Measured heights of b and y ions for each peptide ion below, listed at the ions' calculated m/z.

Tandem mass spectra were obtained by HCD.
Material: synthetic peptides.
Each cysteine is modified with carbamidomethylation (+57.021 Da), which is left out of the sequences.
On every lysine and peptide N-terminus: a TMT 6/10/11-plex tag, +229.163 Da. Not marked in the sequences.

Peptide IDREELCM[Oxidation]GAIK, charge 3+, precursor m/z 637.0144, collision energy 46
Mz 307.695 Int 17 (b3^2)
Mz 343.254 Int 19 (b1)
Mz 372.216 Int 10 (b4^2)
Mz 376.276 Int 100 (y1)
Mz 436.737 Int 49 (b5^2)
Mz 458.281 Int 43 (b2)
Mz 489.360 Int 40 (y2)
Mz 493.279 Int 11 (b6^2)
Mz 519.288 Int 1 (y7^2)
Mz 560.397 Int 17 (y3)
Mz 573.295 Int 13 (b7^2)
Mz 617.418 Int 39 (y4)
Mz 675.323 Int 1 (b9^2)
Mz 872.468 Int 13 (b5)
Mz 985.552 Int 5 (b6)
Mz 1037.568 Int 3 (y7)
Mz 1145.582 Int 3 (b7)

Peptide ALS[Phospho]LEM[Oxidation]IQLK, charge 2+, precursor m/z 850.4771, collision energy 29
Mz 301.207 Int 51 (b1)
Mz 376.276 Int 100 (y1)
Mz 414.291 Int 66 (b2)
Mz 489.360 Int 44 (y2)
Mz 581.290 Int 6 (b3)
Mz 617.418 Int 45 (y3)
Mz 730.502 Int 29 (y4)
Mz 823.416 Int 23 (b5)
Mz 877.538 Int 27 (y5)
Mz 1006.580 Int 16 (y6)
Mz 1083.536 Int 10 (b7)
Mz 1119.665 Int 33 (y7)
Mz 1286.663 Int 12 (y8)
Mz 1324.678 Int 11 (b9)

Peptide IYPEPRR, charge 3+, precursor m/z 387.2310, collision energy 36
Mz 166.114 Int 3 (y2^2)
Mz 175.119 Int 95 (y1)
Mz 214.640 Int 100 (y3^2)
Mz 327.688 Int 13 (y5^2)
Mz 331.220 Int 2 (y2)
Mz 343.254 Int 51 (b1)
Mz 409.219 Int 15 (y6^2)
Mz 428.273 Int 8 (y3)
Mz 493.287 Int 1 (b6^2)
Mz 506.318 Int 59 (b2)
Mz 557.315 Int 1 (y4)
Mz 603.370 Int 2 (b3)
Mz 654.368 Int 7 (y5)
Mz 732.413 Int 10 (b4)
Mz 817.432 Int 3 (y6)

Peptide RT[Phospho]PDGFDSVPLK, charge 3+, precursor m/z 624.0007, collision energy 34
Mz 284.146 Int 11 (b2^2)
Mz 293.710 Int 23 (y3^2)
Mz 343.244 Int 1 (y4^2)
Mz 376.276 Int 27 (y1)
Mz 386.271 Int 1 (b1)
Mz 390.186 Int 21 (b4^2)
Mz 418.697 Int 4 (b5^2)
Mz 489.360 Int 12 (y2)
Mz 492.231 Int 4 (b6^2)
Mz 549.745 Int 19 (b7^2)
Mz 567.285 Int 1 (b2)
Mz 586.413 Int 100 (y3)
Mz 593.261 Int 12 (b8^2)
Mz 642.795 Int 3 (b9^2)
Mz 652.358 Int 2 (y10^2)
Mz 685.481 Int 3 (y4)
Mz 772.513 Int 7 (y5)
Mz 779.365 Int 1 (b4)
Mz 887.540 Int 2 (y6)
Mz 1091.630 Int 3 (y8)

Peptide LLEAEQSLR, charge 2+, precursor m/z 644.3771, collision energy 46
Mz 175.119 Int 94 (y1)
Mz 288.203 Int 14 (y2)
Mz 343.254 Int 81 (b1)
Mz 375.235 Int 12 (y3)
Mz 456.338 Int 48 (b2)
Mz 503.294 Int 23 (y4)
Mz 585.381 Int 100 (b3)
Mz 632.336 Int 4 (y5)
Mz 656.418 Int 50 (b4)
Mz 703.373 Int 19 (y6)
Mz 785.461 Int 28 (b5)
Mz 832.416 Int 6 (y7)
Mz 913.519 Int 6 (b6)
Mz 945.500 Int 9 (y8)
Mz 1000.551 Int 1 (b7)

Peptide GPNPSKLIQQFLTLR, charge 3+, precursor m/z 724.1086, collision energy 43
Mz 175.119 Int 100 (y1)
Mz 287.192 Int 66 (b1)
Mz 288.203 Int 20 (y2)
Mz 384.244 Int 6 (b2)
Mz 389.251 Int 15 (y3)
Mz 453.264 Int 12 (y7^2)
Mz 498.287 Int 98 (b3)
Mz 502.335 Int 14 (y4)
Mz 520.319 Int 100 (b6^2)
Mz 576.861 Int 84 (b7^2)
Mz 595.340 Int 6 (b4)
Mz 633.403 Int 53 (b8^2)
Mz 649.403 Int 20 (y5)
Mz 682.372 Int 20 (b5)
Mz 697.432 Int 57 (b9^2)
Mz 744.977 Int 6 (y10^2)
Mz 761.461 Int 54 (b10^2)
Mz 777.462 Int 25 (y6)
Mz 788.493 Int 5 (y11^2)
Mz 834.995 Int 16 (b11^2)
Mz 837.019 Int 40 (y12^2)
Mz 891.538 Int 6 (b12^2)
Mz 894.041 Int 5 (y13^2)
Mz 905.520 Int 45 (y7)
Mz 942.061 Int 2 (b13^2)
Mz 942.567 Int 13 (y14^2)
Mz 998.603 Int 17 (b14^2)
Mz 1018.604 Int 38 (y8)
Mz 1039.630 Int 4 (b6)
Mz 1131.688 Int 36 (y9)
Mz 1152.714 Int 4 (b7)
Mz 1393.857 Int 3 (b9)
Mz 1488.946 Int 4 (y10)
Mz 1575.978 Int 4 (y11)
Mz 1673.031 Int 8 (y12)

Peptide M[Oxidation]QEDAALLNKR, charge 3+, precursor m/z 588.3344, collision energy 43
Mz 175.119 Int 46 (y1)
Mz 266.692 Int 6 (y2^2)
Mz 323.714 Int 6 (y3^2)
Mz 377.206 Int 5 (b1)
Mz 380.256 Int 7 (y4^2)
Mz 436.798 Int 7 (y5^2)
Mz 472.316 Int 13 (y6^2)
Mz 505.264 Int 3 (b2)
Mz 507.835 Int 100 (y7^2)
Mz 532.377 Int 3 (y2)
Mz 565.348 Int 15 (y8^2)
Mz 629.869 Int 8 (y9^2)
Mz 634.307 Int 1 (b3)
Mz 646.420 Int 6 (y3)
Mz 693.899 Int 16 (y10^2)
Mz 749.334 Int 6 (b4)
Mz 759.504 Int 9 (y4)
Mz 820.371 Int 5 (b5)
Mz 872.588 Int 5 (y5)
Mz 891.408 Int 5 (b6)
Mz 943.625 Int 5 (y6)
Mz 1004.492 Int 1 (b7)
Mz 1014.662 Int 5 (y7)
Mz 1129.689 Int 4 (y8)
Mz 1258.732 Int 3 (y9)
Mz 1386.790 Int 4 (y10)

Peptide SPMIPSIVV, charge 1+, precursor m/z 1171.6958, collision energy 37
Mz 217.155 Int 1 (y2)
Mz 317.202 Int 42 (b1)
Mz 414.255 Int 5 (b2)
Mz 514.324 Int 3 (y5)
Mz 545.295 Int 100 (b3)
Mz 658.380 Int 36 (b4)
Mz 755.432 Int 1 (b5)
Mz 842.464 Int 7 (b6)
Mz 955.548 Int 2 (b7)

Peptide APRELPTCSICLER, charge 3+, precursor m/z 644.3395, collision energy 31
Mz 175.119 Int 100 (y1)
Mz 277.684 Int 17 (b3^2)
Mz 301.207 Int 22 (b1)
Mz 304.162 Int 5 (y2)
Mz 342.206 Int 29 (b4^2)
Mz 345.684 Int 1 (y5^2)
Mz 398.260 Int 2 (b2)
Mz 398.748 Int 26 (b5^2)
Mz 417.246 Int 6 (y3)
Mz 447.274 Int 4 (b6^2)
Mz 469.215 Int 3 (y7^2)
Mz 497.798 Int 9 (b7^2)
Mz 519.739 Int 1 (y8^2)
Mz 568.265 Int 35 (y9^2)
Mz 577.276 Int 19 (y4)
Mz 577.813 Int 13 (b8^2)
Mz 621.329 Int 35 (b9^2)
Mz 624.807 Int 3 (y10^2)
Mz 677.871 Int 40 (b10^2)
Mz 683.404 Int 2 (b4)
Mz 690.360 Int 10 (y5)
Mz 757.886 Int 61 (b11^2)
Mz 767.379 Int 2 (y12^2)
Mz 777.392 Int 20 (y6)
Mz 796.488 Int 7 (b5)
Mz 814.429 Int 27 (b12^2)
Mz 815.906 Int 20 (y13^2)
Mz 878.950 Int 85 (b13^2)
Mz 937.423 Int 22 (y7)
Mz 1038.471 Int 17 (y8)
Mz 1135.523 Int 42 (y9)
Mz 1241.651 Int 2 (b9)
Mz 1248.608 Int 9 (y10)
Mz 1354.735 Int 3 (b10)
Mz 1377.650 Int 4 (y11)

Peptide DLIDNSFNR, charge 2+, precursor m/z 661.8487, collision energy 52
Mz 175.119 Int 37 (y1)
Mz 289.162 Int 7 (y2)
Mz 345.197 Int 100 (b1)
Mz 436.230 Int 3 (y3)
Mz 458.281 Int 48 (b2)
Mz 523.262 Int 2 (y4)
Mz 571.365 Int 14 (b3)
Mz 637.305 Int 10 (y5)
Mz 686.392 Int 36 (b4)
Mz 800.435 Int 7 (b5)
Mz 978.500 Int 2 (y8)

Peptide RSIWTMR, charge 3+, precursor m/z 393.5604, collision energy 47
Mz 175.119 Int 100 (y1)
Mz 193.639 Int 34 (b1^2)
Mz 237.155 Int 19 (b2^2)
Mz 293.697 Int 4 (b3^2)
Mz 306.159 Int 17 (y2)
Mz 386.271 Int 7 (b1)
Mz 386.737 Int 2 (b4^2)
Mz 407.207 Int 27 (y3)
Mz 437.261 Int 2 (b5^2)
Mz 473.303 Int 8 (b2)
Mz 586.387 Int 4 (b3)
Mz 593.286 Int 13 (y4)
Mz 706.370 Int 2 (y5)
Mz 793.403 Int 3 (y6)